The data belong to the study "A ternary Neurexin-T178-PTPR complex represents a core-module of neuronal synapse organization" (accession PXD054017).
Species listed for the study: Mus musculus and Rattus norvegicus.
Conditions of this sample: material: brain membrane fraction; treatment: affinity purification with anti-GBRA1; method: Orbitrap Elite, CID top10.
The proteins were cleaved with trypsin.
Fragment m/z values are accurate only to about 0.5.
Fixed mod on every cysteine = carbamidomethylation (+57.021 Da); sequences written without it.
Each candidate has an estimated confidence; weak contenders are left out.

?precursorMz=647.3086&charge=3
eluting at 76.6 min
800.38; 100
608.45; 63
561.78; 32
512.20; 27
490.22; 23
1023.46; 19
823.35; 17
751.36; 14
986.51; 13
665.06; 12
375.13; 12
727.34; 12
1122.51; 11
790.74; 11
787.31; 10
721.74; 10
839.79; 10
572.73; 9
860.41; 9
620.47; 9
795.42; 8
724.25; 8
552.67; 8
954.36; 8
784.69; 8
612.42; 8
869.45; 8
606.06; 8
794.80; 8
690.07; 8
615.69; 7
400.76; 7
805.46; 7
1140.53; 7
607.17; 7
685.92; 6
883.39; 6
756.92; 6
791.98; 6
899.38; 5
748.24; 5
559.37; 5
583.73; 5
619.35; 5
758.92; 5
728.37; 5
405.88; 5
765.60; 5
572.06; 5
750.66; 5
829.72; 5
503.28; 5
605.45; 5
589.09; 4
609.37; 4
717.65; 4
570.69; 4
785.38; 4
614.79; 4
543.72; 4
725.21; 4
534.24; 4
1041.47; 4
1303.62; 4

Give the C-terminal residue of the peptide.
That is arginine (R).

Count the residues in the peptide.
The peptide is 17 residues long.

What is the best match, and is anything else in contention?
TTSGDYVVMSVYFDLSR
Confidence in the match: 99%

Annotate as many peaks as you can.
375.13 y_3+
400.76 y_6++
490.22 y_4+
512.20 b_10-H2O++
559.37 y_9++
561.78 b_11-H2O++
570.69 b_11++
608.45 y_10++
619.35 y_5-H2O+
724.25 b_7+
725.21 b_7+ isotope
800.38 y_6+
823.35 b_8+
839.79 b_15++
860.41 y_15-H2O++
869.45 y_15++
883.39 b_16++
899.38 y_7+
954.36 b_9+
986.51 y_8+
1023.46 b_10-H2O+
1041.47 b_10+
1122.51 b_11-H2O+
1140.53 b_11+
1303.62 b_12+